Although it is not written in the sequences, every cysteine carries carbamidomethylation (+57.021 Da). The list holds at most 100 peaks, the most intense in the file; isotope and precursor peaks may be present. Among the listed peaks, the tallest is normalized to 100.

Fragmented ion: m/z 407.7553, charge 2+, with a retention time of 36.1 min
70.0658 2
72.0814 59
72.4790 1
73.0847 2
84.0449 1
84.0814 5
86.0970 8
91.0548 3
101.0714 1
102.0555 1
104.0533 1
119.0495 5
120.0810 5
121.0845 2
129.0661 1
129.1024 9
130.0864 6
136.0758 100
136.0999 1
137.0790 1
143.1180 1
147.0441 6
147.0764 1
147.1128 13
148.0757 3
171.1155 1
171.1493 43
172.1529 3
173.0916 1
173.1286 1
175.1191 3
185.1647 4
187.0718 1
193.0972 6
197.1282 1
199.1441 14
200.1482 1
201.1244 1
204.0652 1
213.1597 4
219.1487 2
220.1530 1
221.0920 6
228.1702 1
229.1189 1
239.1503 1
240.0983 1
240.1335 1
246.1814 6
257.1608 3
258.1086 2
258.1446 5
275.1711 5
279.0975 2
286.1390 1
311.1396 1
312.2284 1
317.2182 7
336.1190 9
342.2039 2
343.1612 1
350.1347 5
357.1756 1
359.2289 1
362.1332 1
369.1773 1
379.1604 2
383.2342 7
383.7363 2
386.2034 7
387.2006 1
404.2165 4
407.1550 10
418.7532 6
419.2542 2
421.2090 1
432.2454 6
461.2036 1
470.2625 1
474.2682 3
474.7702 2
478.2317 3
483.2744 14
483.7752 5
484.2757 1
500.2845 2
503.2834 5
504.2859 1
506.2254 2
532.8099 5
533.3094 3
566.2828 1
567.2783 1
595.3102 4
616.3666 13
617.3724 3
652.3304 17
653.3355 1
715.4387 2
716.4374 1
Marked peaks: 147.1128 is y1 +K; 275.1711 is y2 +Q; 404.2165 is y3 +E; 503.2834 is y4 +V; 616.3666 is y5 +L; 715.4387 is y6 +V; 199.1441 is b2 +VV; 312.2284 is b3 +L; 129.1024 is y1-H2O; 130.0864 is y1-NH3; 257.1608 is y2-H2O; 258.1446 is y2-NH3; 386.2034 is y3-H2O; 171.1493 is a2; 342.2039 is int. LVE; 357.1756 is int. VEQ; 470.2625 is int. LVEQ; 72.0814 is Imm-V; 84.0449 is Imm-E-H2O; 84.0814 is Imm-K-NH3; 86.0970 is Imm-L/I; 101.0714 is Imm-Q; 102.0555 is Imm-E; 73.0847 is Imm-V 13C; 172.1529 is a2 13C; 200.1482 is b2 13C; 504.2859 is y4 13C; 617.3724 is y5 13C; 716.4374 is y6 13C
Ranking: {"VVLVEQK": "99%"}
Formula: C37H67N9O11 | Protein match: Putative transcriptional regulator (PBR_1195, D8DZ84) | Location: 27-33 | Protein's organism: Segatella baroniae | Precursor neutral mass: 813.496 Da | Order taken from the database: none
Probable co-eluting peptide: YGYDAVK (2+), giving 221.0920 is b2; 246.1814 is y2; 317.2182 is y3; 432.2454 is y4; 595.3102 is y5; 652.3304 is y6

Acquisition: Derived from Segatella baroniae B14. Protease used: trypsin. Tandem mass spectra were obtained on Q Exactive HF by means of HCD fragmentation.